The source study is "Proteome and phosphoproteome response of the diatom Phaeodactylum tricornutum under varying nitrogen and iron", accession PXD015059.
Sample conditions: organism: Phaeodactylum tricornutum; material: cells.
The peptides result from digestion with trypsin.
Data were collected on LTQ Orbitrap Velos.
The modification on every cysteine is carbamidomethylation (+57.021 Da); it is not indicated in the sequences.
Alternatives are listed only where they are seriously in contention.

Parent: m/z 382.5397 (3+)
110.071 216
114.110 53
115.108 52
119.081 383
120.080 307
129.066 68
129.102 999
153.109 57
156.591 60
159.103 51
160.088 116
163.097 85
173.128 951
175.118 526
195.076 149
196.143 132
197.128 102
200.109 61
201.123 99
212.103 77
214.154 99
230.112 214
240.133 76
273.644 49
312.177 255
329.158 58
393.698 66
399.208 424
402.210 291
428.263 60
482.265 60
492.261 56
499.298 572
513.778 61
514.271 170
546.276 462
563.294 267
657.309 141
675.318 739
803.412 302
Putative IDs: {"TQIKEFSHR": 0.99}
PTMs: none | Error: -1.4 ppm | Matched intensity: 50% | Bond coverage: 7 of 8 | Order not shown by the fragments: T1-Q2
Assigned peaks: 110.071 is immonium H | 120.080 is immonium F | 156.591 is y2++ | 175.118 is y1 | 200.109 is y3++ | 212.103 is b2-H2O | 230.112 is b2 | 273.644 is y4++ | 312.177 is y2 | 329.158 is y5-H2O++ | 393.698 is y6-NH3++ | 399.208 is y3 | 402.210 is y6++ | 513.778 is y8-H2O++ | 514.271 is y8-NH3++ | 546.276 is y4 | 657.309 is y5-H2O | 675.318 is y5 | 803.412 is y6